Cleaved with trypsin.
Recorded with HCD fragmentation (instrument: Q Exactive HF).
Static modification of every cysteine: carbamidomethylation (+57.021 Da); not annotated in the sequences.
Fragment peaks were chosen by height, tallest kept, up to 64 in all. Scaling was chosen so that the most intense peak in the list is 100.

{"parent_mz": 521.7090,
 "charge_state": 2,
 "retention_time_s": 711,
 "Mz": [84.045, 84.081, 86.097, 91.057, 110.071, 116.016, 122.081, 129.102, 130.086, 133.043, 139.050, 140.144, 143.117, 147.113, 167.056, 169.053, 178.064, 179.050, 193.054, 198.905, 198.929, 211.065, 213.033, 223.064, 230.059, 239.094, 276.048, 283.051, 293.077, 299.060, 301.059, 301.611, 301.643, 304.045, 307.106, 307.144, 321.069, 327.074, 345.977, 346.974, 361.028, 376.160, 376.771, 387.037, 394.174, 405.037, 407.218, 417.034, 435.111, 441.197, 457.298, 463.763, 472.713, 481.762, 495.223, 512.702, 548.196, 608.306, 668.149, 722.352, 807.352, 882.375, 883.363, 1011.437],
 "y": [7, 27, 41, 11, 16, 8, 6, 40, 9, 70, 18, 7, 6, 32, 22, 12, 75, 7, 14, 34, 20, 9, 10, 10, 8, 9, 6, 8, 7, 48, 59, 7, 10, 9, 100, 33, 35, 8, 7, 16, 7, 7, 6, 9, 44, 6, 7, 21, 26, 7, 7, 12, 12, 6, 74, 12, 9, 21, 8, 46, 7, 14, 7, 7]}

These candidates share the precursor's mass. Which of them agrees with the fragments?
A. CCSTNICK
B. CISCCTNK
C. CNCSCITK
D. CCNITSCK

Answer: D, CCNITSCK. Counting the matched b and y ions gives 5 for A, 2 for B, 4 for C and 10 for D.

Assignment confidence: 0.99
Fragment assignments:
  84.081 K-17 immonium
  86.097 L/I immonium
  129.102 y1-18
  130.086 y1-17
  133.043 a1
  147.113 y1
  293.077 a2
  307.144 y2
  321.069 b2
  394.174 y3
  435.111 b3
  495.223 y4
  512.702 precursor-18(2+)
  548.196 b4
  608.306 y5
  722.352 y6
  882.375 y7